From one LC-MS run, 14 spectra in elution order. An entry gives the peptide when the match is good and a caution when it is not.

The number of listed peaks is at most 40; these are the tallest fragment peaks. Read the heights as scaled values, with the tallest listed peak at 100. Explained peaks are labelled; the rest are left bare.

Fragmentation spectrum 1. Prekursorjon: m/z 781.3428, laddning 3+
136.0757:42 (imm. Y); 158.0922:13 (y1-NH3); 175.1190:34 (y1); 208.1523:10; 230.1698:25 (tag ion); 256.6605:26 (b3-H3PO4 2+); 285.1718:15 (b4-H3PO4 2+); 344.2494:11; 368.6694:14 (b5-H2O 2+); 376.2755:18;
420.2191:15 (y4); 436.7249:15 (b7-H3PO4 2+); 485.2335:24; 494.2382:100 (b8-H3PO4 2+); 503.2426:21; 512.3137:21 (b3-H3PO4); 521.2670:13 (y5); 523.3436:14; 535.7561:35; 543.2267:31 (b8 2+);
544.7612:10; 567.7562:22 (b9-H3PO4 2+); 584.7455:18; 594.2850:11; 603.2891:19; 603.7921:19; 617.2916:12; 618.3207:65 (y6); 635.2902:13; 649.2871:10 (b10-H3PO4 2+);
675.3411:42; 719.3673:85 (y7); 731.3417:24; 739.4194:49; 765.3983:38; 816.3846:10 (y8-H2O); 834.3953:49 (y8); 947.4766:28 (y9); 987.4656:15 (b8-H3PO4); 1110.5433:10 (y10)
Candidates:
- [TMT6plex]-RGS[Phospho]GSSEDM[Oxidation]YLDTPTSASR - fairly high
Mods: a TMT 6/10/11-plex tag on the N-terminus, phosphorylation on S3 and oxidation on M9
Error: -1.3 ppm
Measured neutral mass: 2341.007 Da

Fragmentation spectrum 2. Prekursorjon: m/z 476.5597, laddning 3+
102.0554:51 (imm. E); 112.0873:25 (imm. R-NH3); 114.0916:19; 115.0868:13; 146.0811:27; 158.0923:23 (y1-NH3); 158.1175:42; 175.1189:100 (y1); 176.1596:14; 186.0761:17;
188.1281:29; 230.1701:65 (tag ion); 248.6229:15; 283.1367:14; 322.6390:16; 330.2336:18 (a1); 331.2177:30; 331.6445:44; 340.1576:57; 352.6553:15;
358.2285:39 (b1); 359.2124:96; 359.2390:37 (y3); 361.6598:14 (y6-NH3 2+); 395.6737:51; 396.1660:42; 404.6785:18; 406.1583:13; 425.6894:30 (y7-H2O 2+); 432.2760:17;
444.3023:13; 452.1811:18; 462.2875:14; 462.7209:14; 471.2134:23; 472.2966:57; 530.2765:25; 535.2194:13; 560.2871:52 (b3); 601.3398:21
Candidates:
- [TMT6plex]-QSDENLDLAR and a calcium ion in place of two protons (+37.947 Da), position not fixed by the fragments - low
Measured neutral mass: 1426.657 Da

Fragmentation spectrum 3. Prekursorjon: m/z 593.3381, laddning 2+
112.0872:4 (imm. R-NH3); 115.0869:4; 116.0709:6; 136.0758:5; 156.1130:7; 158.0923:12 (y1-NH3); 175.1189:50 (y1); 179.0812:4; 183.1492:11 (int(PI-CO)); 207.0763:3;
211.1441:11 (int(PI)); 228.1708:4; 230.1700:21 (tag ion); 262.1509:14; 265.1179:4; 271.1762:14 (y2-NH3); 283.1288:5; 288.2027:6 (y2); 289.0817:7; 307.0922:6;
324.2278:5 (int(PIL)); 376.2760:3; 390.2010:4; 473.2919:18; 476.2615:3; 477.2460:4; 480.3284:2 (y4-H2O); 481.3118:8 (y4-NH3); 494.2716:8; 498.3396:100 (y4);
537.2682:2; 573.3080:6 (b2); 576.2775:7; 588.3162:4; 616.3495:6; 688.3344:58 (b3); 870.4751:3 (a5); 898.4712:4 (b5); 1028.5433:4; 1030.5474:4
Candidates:
- [TMT6plex]-DK[Succinyl]DPILR - fairly high
Mods: a TMT 6/10/11-plex tag on the N-terminus and succinylation on K2
Error: +1.1 ppm
Measured neutral mass: 1184.662 Da

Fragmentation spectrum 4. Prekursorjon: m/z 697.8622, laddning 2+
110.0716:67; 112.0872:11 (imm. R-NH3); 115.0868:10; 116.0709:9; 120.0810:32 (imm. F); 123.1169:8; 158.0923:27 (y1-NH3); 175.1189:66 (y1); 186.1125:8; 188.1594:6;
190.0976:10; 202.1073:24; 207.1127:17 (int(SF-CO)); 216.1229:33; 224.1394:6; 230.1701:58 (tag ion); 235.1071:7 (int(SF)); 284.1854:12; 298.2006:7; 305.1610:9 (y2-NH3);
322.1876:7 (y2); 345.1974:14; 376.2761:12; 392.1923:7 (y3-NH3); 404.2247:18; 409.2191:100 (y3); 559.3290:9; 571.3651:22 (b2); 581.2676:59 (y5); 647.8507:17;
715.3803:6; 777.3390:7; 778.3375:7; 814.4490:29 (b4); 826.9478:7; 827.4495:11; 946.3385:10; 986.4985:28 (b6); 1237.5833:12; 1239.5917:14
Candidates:
- [TMT6plex]-LK[Succinyl]QDGDSFR - fairly high
Mods: a TMT 6/10/11-plex tag on the N-terminus and succinylation on K2
Error: +4.2 ppm
Measured neutral mass: 1393.710 Da

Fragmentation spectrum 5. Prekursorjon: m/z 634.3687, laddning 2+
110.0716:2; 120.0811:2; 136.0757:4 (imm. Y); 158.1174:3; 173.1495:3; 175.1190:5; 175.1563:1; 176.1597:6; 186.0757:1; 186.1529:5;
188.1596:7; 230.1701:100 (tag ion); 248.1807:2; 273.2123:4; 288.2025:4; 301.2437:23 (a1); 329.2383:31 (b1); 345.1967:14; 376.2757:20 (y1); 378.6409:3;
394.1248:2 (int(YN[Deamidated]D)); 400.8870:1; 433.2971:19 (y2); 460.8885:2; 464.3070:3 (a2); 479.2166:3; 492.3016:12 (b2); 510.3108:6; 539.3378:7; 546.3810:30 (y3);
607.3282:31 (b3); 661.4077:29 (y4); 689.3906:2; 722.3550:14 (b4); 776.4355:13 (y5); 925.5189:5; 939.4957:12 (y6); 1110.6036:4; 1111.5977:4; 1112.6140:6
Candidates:
- [TMT6plex]-VYN[Deamidated]DIGK[TMT6plex] - high
Mods: a TMT 6/10/11-plex tag on the N-terminus, deamidation on N3 and a TMT 6/10/11-plex tag on K7
Error: +0.2 ppm
Measured neutral mass: 1266.723 Da

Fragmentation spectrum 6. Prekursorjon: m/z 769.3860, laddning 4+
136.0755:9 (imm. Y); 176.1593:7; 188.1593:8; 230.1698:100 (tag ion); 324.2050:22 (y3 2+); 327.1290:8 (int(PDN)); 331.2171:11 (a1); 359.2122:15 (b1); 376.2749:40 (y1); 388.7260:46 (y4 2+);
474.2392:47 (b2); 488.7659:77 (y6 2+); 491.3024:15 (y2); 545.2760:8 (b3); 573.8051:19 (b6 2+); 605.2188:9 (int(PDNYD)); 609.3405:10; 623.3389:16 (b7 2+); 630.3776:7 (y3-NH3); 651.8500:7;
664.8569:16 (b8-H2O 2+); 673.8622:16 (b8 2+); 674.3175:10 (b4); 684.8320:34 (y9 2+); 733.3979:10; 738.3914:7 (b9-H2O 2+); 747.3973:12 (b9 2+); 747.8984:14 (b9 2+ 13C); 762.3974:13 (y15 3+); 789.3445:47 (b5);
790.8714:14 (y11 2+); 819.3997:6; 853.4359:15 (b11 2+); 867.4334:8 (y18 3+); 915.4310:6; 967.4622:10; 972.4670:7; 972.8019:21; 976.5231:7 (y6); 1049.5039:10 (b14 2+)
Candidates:
- [TMT6plex]-EDAEDK[TMT6plex]VTFPDNYDAEERDK[TMT6plex] selected as M+1 - high
Mods: a TMT 6/10/11-plex tag on the N-terminus, a TMT 6/10/11-plex tag on K6 and a TMT 6/10/11-plex tag on K20
Measured neutral mass: 3073.515 Da (M+1 peak)

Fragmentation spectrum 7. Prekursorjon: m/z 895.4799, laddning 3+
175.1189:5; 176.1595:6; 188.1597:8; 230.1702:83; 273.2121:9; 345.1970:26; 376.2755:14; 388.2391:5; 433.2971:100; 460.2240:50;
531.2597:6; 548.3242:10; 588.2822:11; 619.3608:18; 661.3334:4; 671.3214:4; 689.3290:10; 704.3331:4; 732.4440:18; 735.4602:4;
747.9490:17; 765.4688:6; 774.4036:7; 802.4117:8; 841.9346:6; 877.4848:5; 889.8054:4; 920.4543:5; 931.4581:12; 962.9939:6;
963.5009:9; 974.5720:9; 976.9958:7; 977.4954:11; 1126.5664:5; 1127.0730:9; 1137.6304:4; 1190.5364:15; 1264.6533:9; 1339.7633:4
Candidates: unassigned
Measured neutral mass: 2683.418 Da

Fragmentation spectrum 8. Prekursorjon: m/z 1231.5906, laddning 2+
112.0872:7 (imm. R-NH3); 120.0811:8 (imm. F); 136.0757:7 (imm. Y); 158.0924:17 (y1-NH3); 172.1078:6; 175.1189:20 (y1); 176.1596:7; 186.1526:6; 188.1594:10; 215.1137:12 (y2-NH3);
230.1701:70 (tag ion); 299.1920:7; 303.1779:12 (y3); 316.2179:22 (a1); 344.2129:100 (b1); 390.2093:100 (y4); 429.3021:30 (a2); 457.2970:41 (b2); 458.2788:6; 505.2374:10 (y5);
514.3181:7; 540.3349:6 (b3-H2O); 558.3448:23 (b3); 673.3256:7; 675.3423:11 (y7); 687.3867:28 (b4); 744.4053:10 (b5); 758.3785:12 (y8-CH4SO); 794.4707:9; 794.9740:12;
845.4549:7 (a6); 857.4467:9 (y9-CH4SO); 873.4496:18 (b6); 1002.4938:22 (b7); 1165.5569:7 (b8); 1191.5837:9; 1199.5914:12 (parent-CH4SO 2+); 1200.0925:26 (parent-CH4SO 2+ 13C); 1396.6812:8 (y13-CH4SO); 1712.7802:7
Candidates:
- [TMT6plex]-NLTEGEEYTFQVM[Oxidation]AVN[Deamidated]SAGR - high
Mods: a TMT 6/10/11-plex tag on the N-terminus, oxidation on M13 and deamidation on N16
Error: +1.3 ppm
Measured neutral mass: 2461.167 Da

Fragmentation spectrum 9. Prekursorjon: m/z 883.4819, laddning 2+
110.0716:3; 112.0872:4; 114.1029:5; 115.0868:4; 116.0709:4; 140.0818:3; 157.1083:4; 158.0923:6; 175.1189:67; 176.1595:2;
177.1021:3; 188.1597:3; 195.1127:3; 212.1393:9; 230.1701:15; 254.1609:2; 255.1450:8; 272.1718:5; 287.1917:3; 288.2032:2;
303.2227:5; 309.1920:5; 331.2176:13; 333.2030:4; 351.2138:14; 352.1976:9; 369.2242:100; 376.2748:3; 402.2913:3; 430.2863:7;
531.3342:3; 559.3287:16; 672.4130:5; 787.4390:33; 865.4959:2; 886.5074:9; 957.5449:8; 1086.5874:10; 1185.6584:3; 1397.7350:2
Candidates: none found
Measured neutral mass: 1764.949 Da

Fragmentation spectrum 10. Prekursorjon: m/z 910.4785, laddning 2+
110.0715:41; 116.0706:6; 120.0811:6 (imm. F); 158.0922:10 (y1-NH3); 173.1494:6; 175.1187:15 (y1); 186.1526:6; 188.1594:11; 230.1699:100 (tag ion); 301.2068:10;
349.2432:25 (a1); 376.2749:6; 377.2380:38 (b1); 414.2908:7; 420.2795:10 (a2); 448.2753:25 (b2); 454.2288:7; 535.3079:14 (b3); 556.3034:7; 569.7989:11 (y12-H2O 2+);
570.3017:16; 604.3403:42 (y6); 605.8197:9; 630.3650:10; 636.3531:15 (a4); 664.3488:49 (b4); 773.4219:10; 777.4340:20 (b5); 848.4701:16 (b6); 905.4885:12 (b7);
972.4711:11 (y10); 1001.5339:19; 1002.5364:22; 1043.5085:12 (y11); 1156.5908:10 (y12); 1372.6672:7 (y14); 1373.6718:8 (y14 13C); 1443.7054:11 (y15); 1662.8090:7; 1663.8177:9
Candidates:
- [TMT6plex]-FASEIAGVD[Dehydrated]DLGTTGR - low
- [TMT6plex]-FASEIAGVDD[Dehydrated]LGTTGR - low
The fragments leave the site open.
Measured neutral mass: 1818.942 Da

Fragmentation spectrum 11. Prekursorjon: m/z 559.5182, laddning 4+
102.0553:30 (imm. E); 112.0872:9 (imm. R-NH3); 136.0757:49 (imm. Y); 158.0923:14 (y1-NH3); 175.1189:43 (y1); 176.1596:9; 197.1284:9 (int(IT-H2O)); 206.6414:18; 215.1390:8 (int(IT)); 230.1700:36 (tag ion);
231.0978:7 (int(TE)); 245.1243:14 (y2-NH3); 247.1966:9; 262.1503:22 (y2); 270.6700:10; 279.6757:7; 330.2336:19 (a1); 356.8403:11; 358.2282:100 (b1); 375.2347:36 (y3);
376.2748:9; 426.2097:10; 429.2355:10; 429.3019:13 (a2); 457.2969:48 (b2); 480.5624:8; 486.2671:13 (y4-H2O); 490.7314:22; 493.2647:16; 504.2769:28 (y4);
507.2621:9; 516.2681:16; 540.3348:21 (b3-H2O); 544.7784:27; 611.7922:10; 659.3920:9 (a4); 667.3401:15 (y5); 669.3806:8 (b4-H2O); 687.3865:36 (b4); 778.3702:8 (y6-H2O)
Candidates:
- [TMT6plex]-QVTEITEIEEEYEISR plus a calcium ion in place of two protons (+37.947 Da), site not determined - fairly high
Measured neutral mass: 2234.044 Da

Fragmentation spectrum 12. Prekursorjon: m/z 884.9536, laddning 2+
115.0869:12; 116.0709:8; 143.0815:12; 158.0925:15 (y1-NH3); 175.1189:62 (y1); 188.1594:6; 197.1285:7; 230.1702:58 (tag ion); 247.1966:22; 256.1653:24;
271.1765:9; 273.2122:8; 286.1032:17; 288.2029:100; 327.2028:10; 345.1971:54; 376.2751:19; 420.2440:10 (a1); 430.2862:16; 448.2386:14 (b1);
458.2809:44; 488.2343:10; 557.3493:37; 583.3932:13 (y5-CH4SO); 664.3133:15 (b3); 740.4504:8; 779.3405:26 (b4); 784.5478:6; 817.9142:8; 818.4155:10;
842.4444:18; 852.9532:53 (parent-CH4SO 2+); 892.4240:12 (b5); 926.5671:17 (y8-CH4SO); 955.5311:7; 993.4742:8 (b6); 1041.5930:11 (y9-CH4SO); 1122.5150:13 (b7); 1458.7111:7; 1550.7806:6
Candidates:
- [TMT6plex]-W[Dioxidation]TDDLTELM[Oxidation]LVR - fairly high
Mods: a TMT 6/10/11-plex tag on the N-terminus, dioxidation on W1 and oxidation on M9
Error: +0.6 ppm
Measured neutral mass: 1767.893 Da

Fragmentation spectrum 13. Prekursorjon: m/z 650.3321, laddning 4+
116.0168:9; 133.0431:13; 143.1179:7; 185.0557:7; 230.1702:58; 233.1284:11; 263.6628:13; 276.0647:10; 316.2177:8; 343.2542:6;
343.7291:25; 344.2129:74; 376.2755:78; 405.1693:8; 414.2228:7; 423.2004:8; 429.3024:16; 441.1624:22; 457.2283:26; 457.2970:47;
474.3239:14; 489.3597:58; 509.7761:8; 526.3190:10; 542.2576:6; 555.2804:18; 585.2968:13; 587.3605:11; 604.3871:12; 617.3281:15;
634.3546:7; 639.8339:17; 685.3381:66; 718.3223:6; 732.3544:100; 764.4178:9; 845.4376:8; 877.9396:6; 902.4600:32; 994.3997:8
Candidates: no confident match
Measured neutral mass: 2597.299 Da

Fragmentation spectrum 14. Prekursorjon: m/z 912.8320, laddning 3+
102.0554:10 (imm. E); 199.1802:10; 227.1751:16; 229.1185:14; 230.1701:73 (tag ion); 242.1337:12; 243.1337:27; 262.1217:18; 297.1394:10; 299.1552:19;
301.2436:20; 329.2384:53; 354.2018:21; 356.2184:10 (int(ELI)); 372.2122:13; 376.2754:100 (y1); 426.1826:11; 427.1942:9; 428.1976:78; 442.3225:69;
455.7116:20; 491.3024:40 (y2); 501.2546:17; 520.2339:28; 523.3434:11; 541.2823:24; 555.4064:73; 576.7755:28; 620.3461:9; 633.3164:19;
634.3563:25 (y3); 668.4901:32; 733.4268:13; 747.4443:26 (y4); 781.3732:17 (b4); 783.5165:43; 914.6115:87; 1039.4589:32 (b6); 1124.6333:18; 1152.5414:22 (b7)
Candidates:
- [TMT6plex]-QFEM[Oxidation]EELILELAAQVLE[Methyl]DK[TMT6plex] - very low
- [TMT6plex]-QFEM[Oxidation]EELILE[Methyl]LAAQVLEDK[TMT6plex] - very low
The fragments leave the site open.
Measured neutral mass: 2735.474 Da

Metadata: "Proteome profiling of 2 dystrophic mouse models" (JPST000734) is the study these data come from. Sampled organism(s): Mus musculus. Sample details: strain: C57BL/6 background; material: tibialis anterior muscle; health: mixed: healthy and Duchenne muscular dystrophy models; time: 16 weeks of age; multiplexed genotypes: wild type, mdx, mdx52 (3 mice each); fraction: IEF fraction 14. The proteins were cleaved with trypsin. For these measurements the instrument was Q Exactive and fragmentation was done by HCD.